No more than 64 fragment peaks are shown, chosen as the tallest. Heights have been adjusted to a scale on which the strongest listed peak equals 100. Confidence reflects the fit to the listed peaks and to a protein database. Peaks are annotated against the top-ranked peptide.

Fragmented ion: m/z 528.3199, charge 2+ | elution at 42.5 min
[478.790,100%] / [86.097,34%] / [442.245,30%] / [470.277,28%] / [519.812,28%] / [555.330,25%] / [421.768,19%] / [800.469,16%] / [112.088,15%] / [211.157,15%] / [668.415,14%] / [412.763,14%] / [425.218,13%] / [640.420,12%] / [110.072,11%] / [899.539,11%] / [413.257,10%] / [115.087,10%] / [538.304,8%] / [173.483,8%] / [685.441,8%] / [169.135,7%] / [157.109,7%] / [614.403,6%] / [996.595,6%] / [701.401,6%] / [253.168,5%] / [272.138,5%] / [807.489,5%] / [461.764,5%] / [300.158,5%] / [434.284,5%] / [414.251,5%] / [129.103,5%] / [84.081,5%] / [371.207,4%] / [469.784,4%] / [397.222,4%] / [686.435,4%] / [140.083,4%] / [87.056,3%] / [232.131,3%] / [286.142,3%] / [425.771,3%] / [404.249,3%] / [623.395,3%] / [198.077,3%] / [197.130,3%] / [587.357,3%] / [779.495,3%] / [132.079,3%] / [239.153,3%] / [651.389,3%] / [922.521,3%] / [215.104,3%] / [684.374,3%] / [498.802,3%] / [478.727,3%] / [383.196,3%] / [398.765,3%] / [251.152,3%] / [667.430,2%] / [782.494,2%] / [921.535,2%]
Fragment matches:
Imm-L/I 86.097
Imm-N 87.056
Imm-R-NH3 112.088
y2-NH3 215.104
y2 232.131
b2-NH3 239.153
internal VGE 286.142
internal GEI 300.158
y3-NH3 371.207
b7-NH3(2+) 404.249
b7(2+) 412.763
a4 414.251
b4-NH3 425.218
b4 442.245
b8(2+) 469.784
p-NH3(2+) 519.812
b5-NH3 538.304
b5 555.330
y5 614.403
a6 640.420
b6-NH3 651.389
b6 668.415
y7 800.469
b7-NH3 807.489
y8 899.539
b8-NH3 921.535
Call: RVGEIIRNV
Assignment confidence: very strong
PTMs: none
Molecular formula: C45H82N16O13
Error: +0.5 ppm
Protein match: CD2-associated protein (CD2AP, Q9Y5K6)
Residues: 21-29
Protein's organism: Homo sapiens
Precursor neutral mass: 1054.625 Da
Order not shown by the fragments: G3-E4

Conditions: Source organism: Homo sapiens. Sample conditions: run type: fraction series; strain: SK-N-MC expressing HLA-A*02:01; material: cells; health: Ewing sarcoma; treatment: interferon gamma; dose: 100 IU/mL; time: 24 h; extract: HLA class I peptides (bb7.2 immunoprecipitation); fraction: 6. The peptides were not produced by a protease digestion step. The spectra come from Orbitrap Fusion, and fragmentation was by HCD.